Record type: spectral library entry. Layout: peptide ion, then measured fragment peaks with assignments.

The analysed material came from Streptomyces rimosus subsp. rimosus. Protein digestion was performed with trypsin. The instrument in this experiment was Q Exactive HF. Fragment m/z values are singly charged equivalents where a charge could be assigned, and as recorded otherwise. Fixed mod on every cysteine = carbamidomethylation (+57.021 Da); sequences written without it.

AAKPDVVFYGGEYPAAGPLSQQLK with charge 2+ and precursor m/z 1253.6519
175.118 / 108, 183.150 / 39, 191.080 / 77, 200.139 / 65 int. AK, 213.087 / 52 int. PD, 312.156 / 311 int. PDV, 341.219 / 52, 357.252 / 69
370.245 / 72 y3-H2O, 371.229 / 41 y3-NH3, 388.259 / 61 y3, 411.227 / 164 int. PDVV, 483.254 / 118 b5, 516.316 / 56 y4, 539.319 / 60, 558.297 / 89 int. PDVVF
582.325 / 226 b6, 603.344 / 84 y5, 681.395 / 272 b7, 693.369 / 59, 721.353 / 74 int. PDVVFY, 722.368 / 42, 813.491 / 243 y7, 817.383 / 41
828.471 / 97 b8, 829.462 / 39, 850.455 / 61, 870.506 / 437 y8, 927.566 / 88, 941.548 / 211 y9, 963.538 / 49 a9, 964.444 / 59
991.527 / 187 b9, 1042.606 / 40, 1092.599 / 68 y11-NH3, 1109.632 / 999 y11, 1118.573 / 43 y21^2, 1127.502 / 46, 1128.529 / 44, 1183.122 / 55
1186.631 / 48, 1234.623 / 68 b12, 1235.653 / 201, 1237.681 / 50, 1244.639 / 65 parent-H2O^2, 1255.614 / 115, 1272.699 / 262 y12, 1338.668 / 351
1397.684 / 227 b13, 1401.755 / 45 y13, 1458.745 / 136 y14, 1515.781 / 612 y15, 1517.799 / 72, 1549.793 / 41, 1565.756 / 91 b15, 1636.796 / 51 b16
1637.823 / 61, 1678.843 / 470 y16, 1825.926 / 303 y17, 1826.909 / 400, 1924.983 / 303 y18, 2024.037 / 100 y19, 2235.125 / 160, 2238.165 / 52
Confidence: confident, 99%